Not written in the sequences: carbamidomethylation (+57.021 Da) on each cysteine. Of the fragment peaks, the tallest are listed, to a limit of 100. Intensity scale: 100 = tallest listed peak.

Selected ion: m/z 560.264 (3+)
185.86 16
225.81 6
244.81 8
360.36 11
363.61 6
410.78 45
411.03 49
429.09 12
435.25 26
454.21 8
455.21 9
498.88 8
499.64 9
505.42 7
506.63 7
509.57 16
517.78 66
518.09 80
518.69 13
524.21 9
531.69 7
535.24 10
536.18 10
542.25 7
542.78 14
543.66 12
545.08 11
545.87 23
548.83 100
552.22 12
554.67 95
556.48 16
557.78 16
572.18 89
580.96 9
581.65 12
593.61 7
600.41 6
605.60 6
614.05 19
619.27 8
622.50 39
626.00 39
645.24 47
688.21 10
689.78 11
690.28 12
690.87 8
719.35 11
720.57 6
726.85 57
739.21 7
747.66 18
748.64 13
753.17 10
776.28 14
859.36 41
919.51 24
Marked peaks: y3 +FLR = 435.25; y4 +H = 572.18; y5 +F = 719.35; y5 2+ = 360.36; y6 2+ +T = 410.78; y8 2+ +VD = 518.09; y10 2+ +TD = 626.00; y11 2+ +K = 690.28; y12 2+ +D = 747.66; y12 3+ = 498.88; b4 = 429.09; b6 +TD = 645.24; b8 +VD = 859.36; b11 2+ +TFH = 622.50; b13 2+ +FL = 753.17; b7-H2O 2+ = 363.61
Leading candidate: GQDKTDVDTFHFLR
How sure: high
Not ruled out: none
Elemental formula: C74H111N21O24
Intensity explained: 39%
Bonds covered: 9 of 13
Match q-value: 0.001
Species: Desulfobacula toluolica
Observed mass: 1677.770 Da
Order not shown by the fragments: G1-Q2, T5-D6, V7-D8, F12-L13

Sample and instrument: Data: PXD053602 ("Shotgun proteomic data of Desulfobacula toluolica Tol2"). Organism of origin: Desulfobacula toluolica Tol2. The study compares proteomes of the sulfate-reducing bacterium Desulfobacula toluolica Tol2 grown on different organic substrates, as part of a comparative proteogenomic analysis of six Desulfobacteraceae members. Soluble proteins were analysed by gel-free shotgun proteomics for each substrate condition. Conditions of this sample: strain: Tol2; material: cells. Proteolysis was carried out with trypsin. The measurements were made on Bruker Daltonics amaZon series. Low-resolution MS/MS; allow 0.5 m/z on fragment masses.